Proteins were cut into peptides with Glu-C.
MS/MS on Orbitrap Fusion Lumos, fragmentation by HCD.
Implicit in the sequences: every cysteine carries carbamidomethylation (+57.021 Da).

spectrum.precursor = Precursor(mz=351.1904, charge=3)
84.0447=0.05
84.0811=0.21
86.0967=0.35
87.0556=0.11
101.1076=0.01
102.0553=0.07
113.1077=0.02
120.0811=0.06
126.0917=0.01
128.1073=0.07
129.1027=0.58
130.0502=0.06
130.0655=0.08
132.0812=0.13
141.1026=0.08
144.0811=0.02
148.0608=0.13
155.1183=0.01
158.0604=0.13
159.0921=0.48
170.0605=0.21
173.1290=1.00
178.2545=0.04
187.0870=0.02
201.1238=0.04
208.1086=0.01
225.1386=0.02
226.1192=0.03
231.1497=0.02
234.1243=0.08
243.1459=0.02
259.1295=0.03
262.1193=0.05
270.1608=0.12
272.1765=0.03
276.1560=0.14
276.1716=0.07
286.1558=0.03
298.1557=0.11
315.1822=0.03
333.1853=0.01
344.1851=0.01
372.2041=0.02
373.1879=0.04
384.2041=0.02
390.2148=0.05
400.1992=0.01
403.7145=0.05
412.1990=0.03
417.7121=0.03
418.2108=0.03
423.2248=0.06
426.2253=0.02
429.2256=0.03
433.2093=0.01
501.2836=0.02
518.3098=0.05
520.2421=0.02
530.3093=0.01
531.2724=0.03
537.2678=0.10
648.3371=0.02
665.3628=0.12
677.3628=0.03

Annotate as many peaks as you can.
148.0608: y1 +E | 276.1560: y2 +K | 423.2248: y3 +F | 537.2678: y4 +N | 665.3628: y5 +K | 333.1853: y5²⁺ | 426.2253: y6²⁺ +W | 201.1238: b2 +SL | 130.0502: y1-H2O | 259.1295: y2-NH3 | 520.2421: y4-NH3 | 648.3371: y5-NH3 | 417.7121: y6-NH3²⁺ | 173.1290: a2 | 234.1243: internal NF-CO | 243.1459: internal KN | 262.1193: internal NF | 276.1716: internal FK | 315.1822: internal WK | 390.2148: internal KNF | 429.2256: internal WKN | 518.3098: internal KNFK | 84.0447: imm. E-H2O | 84.0811: imm. K-NH3 | 86.0967: imm. L/I | 87.0556: imm. N | 101.1076: imm. K | 102.0553: imm. E | 120.0811: imm. F | 159.0921: imm. W | 418.2108: y6-NH3²⁺ 13C

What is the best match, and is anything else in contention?
* SLWKNFKE (prob. 99%)

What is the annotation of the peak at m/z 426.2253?
The annotation at m/z 426.2253 is y6²⁺, which stands for the last 6 residues (WKNFKE), charge 2+.